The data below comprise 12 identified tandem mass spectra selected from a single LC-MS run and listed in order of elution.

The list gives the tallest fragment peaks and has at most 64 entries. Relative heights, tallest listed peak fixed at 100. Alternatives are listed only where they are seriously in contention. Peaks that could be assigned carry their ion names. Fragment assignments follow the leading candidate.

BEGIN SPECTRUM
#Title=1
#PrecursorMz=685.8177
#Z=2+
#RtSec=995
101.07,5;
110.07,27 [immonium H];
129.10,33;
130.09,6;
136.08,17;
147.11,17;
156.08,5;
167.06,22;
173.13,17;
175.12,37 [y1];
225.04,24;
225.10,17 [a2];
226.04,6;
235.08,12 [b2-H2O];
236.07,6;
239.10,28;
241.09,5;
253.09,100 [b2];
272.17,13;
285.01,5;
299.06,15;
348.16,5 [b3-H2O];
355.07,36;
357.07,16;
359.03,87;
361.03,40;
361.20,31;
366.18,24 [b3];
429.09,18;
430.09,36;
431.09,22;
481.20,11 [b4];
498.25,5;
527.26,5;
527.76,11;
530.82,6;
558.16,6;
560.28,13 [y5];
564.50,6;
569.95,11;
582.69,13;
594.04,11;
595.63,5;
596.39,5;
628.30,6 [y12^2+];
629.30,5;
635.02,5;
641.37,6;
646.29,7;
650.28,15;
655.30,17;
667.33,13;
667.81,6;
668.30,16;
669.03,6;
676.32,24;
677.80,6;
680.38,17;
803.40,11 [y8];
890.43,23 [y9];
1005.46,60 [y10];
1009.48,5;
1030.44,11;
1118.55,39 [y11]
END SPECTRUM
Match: DHLDSGSVSSPNR
P(correct): 99%
Explained intensity: 34%; Order not shown by the fragments: G6-V8, S9-N12

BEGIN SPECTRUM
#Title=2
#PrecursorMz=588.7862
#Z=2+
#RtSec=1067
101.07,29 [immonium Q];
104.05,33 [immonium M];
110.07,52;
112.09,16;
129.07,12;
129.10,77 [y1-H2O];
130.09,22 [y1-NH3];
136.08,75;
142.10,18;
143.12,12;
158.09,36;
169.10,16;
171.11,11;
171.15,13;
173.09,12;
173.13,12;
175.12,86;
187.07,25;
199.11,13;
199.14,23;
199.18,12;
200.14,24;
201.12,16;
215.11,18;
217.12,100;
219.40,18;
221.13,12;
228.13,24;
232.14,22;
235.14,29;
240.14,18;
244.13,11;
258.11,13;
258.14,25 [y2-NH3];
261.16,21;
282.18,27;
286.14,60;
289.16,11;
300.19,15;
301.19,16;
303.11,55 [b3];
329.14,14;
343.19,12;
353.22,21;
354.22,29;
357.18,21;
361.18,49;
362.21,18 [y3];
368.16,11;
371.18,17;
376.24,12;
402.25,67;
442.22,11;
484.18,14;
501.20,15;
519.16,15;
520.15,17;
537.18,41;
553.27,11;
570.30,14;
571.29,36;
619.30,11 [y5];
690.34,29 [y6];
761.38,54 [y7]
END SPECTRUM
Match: MGNIAAQESQK
P(correct): 90%
Explained intensity: 21%; Order not shown by the fragments: M1-N3, Q7-E8, S9-K11

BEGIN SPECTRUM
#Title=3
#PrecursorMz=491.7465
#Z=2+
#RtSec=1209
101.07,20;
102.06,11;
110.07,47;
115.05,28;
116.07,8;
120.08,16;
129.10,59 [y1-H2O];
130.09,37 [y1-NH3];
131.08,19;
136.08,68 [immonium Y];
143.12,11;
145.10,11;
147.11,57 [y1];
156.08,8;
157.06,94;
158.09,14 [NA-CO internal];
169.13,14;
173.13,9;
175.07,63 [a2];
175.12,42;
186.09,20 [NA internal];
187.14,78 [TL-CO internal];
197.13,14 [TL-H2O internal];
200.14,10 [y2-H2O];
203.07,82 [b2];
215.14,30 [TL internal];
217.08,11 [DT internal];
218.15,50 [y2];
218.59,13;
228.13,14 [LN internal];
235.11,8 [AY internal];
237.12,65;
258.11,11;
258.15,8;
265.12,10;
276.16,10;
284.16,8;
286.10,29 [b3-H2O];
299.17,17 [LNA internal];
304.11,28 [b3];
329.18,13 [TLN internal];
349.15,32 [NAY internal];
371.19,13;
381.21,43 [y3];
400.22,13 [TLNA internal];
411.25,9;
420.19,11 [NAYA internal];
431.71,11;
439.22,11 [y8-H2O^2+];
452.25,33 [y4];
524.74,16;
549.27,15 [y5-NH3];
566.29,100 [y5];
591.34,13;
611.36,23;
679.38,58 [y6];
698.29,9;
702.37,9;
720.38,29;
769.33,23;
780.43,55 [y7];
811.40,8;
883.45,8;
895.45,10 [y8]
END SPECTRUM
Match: SDTLNAYAK
P(correct): 99%
Explained intensity: 63%; Order not shown by the fragments: none

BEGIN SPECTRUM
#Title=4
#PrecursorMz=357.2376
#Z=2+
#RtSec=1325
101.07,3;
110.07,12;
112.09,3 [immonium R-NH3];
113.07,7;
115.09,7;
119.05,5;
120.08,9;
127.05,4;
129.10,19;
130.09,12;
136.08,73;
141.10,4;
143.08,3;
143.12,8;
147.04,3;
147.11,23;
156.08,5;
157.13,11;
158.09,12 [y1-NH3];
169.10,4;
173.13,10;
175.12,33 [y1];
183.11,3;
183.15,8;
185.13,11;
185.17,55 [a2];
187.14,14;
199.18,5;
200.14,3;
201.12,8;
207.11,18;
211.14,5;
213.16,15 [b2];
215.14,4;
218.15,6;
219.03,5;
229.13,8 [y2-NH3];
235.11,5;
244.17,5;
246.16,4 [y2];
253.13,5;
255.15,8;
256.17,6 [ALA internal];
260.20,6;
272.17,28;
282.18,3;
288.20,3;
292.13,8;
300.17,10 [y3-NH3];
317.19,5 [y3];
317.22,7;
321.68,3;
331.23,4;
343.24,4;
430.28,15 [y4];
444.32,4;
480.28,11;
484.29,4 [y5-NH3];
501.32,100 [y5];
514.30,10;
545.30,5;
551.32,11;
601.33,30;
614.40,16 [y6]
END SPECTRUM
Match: VIALAAR
P(correct): 95%
Explained intensity: 38%; Order not shown by the fragments: none

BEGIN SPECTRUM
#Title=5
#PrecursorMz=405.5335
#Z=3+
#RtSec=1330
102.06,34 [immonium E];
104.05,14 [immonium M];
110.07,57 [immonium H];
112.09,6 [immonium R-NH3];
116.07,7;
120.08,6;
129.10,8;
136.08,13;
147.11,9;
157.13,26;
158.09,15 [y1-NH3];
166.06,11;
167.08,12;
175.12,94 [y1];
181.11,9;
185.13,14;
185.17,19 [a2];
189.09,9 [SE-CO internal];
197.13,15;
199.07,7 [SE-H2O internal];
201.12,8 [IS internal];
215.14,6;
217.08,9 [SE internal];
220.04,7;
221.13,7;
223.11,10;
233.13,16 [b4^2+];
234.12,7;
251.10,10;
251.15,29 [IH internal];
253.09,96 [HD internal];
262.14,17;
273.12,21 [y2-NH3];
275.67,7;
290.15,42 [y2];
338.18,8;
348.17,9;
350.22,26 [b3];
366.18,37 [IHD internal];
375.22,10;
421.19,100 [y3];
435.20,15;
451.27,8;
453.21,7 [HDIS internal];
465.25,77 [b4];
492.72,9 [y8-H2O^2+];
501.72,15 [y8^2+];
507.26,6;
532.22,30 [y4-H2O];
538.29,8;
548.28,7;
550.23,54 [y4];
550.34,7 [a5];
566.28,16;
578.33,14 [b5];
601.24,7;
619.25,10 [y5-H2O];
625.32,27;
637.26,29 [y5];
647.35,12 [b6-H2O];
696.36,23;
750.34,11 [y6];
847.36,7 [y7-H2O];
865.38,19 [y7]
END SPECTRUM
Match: VIHDISEMDR
P(correct): 99%
Explained intensity: 73%; Order not shown by the fragments: V1-I2
Likely also present: LASYLDK [z=2] - 147.11 y1, 185.13 b2, 262.14 y2, 375.22 y3, 538.29 y4, 625.32 y5, 696.36 y6

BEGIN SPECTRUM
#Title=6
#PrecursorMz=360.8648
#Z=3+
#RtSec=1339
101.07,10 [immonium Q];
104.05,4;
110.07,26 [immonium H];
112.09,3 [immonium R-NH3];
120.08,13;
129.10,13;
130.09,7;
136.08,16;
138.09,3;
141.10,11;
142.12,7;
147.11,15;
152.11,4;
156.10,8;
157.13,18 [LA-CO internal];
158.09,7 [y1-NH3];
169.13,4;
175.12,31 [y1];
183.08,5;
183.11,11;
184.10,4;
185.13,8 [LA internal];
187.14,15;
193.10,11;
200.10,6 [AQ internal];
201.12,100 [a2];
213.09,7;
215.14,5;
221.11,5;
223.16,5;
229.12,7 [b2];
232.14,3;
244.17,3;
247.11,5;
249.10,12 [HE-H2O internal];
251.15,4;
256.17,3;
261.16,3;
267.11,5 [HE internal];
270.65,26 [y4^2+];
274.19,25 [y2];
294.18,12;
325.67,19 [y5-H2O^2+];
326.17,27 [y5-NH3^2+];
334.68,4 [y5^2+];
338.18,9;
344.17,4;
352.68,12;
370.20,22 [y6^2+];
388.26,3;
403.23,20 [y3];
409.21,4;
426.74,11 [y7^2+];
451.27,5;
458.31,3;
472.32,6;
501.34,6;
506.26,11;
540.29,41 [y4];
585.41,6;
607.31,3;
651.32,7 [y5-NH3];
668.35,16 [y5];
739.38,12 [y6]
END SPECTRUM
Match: DLLAQHEVR
P(correct): 99%
Explained intensity: 63%; Order not shown by the fragments: D1-L2

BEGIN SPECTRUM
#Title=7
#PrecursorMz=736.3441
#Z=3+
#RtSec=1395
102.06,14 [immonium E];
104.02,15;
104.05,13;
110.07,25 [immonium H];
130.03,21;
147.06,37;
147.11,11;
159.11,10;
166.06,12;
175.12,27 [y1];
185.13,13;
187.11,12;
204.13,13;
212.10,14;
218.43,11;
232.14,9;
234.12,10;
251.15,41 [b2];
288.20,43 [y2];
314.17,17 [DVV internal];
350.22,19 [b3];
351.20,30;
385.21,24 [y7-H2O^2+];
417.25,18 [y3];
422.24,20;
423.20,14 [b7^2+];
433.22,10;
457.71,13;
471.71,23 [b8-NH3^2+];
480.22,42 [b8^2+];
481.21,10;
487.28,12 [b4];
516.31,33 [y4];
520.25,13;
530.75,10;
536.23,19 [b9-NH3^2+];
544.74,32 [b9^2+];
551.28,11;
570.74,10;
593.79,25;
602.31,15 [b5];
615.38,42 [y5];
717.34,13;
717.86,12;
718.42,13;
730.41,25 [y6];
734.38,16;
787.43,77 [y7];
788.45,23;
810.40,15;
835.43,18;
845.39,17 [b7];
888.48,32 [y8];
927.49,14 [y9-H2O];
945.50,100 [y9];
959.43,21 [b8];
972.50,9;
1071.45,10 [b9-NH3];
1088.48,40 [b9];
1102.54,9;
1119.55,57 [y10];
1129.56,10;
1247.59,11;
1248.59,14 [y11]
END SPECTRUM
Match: LHVHDENNEC[Propionamide]GTGDVVEIR
P(correct): 99%
Explained intensity: 63%; Order not shown by the fragments: L1-H2, E6-N7

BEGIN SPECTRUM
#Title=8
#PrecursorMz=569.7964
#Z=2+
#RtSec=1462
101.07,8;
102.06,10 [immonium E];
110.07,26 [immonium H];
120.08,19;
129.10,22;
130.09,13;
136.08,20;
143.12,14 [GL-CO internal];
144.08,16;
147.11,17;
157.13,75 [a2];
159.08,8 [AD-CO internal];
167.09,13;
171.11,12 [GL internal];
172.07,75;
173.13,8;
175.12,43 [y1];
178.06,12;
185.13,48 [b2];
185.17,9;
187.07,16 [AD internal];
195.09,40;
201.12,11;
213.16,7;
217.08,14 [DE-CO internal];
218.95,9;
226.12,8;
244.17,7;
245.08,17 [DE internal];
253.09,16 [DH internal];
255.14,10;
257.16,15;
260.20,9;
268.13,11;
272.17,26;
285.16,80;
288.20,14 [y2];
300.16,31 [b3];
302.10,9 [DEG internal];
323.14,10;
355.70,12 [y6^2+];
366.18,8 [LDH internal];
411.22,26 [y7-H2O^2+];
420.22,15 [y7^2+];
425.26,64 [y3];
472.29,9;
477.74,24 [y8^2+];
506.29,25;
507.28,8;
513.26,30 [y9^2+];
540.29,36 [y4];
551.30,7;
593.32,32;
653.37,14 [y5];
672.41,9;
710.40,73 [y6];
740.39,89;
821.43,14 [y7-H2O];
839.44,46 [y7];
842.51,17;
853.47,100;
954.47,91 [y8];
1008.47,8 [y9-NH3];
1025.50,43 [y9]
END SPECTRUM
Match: LADEGLDHLR
P(correct): 99%
Explained intensity: 53%; Order not shown by the fragments: none
Likely also present: NGIIFSPHPR [z=2] - 172.07 b2, 272.17 y2, 285.16 b3, 506.29 y4, 593.32 y5, 740.39 y6, 853.47 y7

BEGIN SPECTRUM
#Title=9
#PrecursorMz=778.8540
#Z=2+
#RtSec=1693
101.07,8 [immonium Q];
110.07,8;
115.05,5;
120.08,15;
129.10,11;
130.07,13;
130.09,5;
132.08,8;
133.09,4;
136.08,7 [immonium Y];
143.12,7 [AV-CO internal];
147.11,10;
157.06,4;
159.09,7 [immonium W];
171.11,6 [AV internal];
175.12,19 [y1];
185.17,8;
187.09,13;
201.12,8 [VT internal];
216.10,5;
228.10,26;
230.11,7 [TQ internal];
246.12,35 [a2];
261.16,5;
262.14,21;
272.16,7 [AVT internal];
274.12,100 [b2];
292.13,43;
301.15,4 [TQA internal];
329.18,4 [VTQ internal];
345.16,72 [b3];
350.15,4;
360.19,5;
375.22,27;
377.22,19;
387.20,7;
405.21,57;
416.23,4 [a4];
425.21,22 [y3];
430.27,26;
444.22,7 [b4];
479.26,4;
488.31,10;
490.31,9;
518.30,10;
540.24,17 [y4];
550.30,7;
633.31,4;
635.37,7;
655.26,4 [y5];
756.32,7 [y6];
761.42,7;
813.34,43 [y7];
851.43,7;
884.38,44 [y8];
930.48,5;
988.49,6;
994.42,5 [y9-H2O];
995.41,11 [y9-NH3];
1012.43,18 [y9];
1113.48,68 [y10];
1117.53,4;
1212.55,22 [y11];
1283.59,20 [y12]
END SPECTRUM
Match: SWAVTQAGTDDSYR
P(correct): 99%
Explained intensity: 57%; Order not shown by the fragments: S1-W2, S12-Y13

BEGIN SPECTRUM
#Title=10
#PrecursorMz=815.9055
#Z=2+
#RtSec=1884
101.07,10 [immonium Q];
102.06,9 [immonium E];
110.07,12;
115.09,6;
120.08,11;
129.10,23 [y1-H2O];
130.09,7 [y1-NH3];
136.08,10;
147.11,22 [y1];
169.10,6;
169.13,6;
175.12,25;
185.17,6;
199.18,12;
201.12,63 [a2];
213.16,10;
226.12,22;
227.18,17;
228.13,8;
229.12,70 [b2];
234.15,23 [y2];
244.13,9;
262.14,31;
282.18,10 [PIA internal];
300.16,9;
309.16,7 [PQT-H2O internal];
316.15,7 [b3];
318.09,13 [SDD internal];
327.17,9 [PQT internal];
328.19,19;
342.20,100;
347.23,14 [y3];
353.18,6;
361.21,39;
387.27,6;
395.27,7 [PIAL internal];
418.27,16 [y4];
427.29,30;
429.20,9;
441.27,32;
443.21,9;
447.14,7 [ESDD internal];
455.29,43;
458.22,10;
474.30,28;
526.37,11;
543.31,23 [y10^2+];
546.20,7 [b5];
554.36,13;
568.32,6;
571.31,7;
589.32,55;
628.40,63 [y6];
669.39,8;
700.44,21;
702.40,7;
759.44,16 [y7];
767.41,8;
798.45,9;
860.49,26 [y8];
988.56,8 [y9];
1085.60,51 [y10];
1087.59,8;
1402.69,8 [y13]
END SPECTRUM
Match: VESDDPQTMPIALSK
P(correct): 99%
Explained intensity: 43%; Order not shown by the fragments: V1-E2, P10-I11

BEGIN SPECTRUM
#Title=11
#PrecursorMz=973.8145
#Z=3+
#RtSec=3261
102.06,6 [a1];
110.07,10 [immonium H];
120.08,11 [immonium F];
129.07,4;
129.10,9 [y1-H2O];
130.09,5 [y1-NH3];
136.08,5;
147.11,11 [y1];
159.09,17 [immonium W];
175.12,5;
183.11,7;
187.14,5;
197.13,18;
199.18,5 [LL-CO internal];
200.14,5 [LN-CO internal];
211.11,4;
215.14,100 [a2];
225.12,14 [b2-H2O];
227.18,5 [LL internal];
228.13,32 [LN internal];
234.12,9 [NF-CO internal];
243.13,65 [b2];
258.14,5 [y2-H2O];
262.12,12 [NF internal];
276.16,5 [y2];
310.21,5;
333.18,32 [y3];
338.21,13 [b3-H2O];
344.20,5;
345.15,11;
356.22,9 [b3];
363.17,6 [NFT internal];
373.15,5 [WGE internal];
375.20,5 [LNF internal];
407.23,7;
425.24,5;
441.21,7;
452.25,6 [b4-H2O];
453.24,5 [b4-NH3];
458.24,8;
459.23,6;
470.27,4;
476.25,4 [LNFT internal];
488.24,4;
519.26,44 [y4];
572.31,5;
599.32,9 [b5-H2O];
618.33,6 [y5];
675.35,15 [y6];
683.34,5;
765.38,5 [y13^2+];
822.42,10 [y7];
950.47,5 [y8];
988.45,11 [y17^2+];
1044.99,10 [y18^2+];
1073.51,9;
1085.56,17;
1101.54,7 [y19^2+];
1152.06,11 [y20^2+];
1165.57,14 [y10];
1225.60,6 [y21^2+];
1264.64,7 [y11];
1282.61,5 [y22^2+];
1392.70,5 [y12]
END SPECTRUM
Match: ELLNFTLLSDEDHQVSQQFGVWGEK
P(correct): 99%
Explained intensity: 80%; Order not shown by the fragments: E1-L2, S9-D12, S16-Q17

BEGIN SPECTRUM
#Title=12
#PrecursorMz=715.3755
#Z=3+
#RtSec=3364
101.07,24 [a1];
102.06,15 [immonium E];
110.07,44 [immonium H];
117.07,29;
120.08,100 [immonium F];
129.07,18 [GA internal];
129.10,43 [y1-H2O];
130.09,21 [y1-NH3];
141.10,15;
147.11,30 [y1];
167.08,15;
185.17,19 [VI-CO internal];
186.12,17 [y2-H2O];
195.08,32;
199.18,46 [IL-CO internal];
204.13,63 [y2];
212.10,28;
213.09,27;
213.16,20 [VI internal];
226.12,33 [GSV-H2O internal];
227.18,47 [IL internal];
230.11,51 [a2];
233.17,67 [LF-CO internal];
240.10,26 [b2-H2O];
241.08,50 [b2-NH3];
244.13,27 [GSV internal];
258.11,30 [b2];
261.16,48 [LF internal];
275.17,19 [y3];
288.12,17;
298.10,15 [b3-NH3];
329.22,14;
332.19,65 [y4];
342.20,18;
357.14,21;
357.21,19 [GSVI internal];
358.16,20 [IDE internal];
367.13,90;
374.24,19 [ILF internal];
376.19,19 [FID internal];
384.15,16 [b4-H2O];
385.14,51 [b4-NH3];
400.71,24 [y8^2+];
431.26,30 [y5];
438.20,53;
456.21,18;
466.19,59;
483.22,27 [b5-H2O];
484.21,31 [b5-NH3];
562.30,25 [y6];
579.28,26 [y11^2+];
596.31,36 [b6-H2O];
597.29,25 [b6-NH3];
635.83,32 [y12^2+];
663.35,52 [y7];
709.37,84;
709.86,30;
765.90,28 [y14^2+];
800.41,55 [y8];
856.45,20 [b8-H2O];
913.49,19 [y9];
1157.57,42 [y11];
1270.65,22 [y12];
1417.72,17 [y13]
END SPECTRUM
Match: QEGSVILFIDELHTMVGAGK
P(correct): 99%
Explained intensity: 74%; Order not shown by the fragments: Q1-E2, G3-I6, D10-E11

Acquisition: Cleaved with trypsin. Tandem mass spectra were obtained on Q Exactive.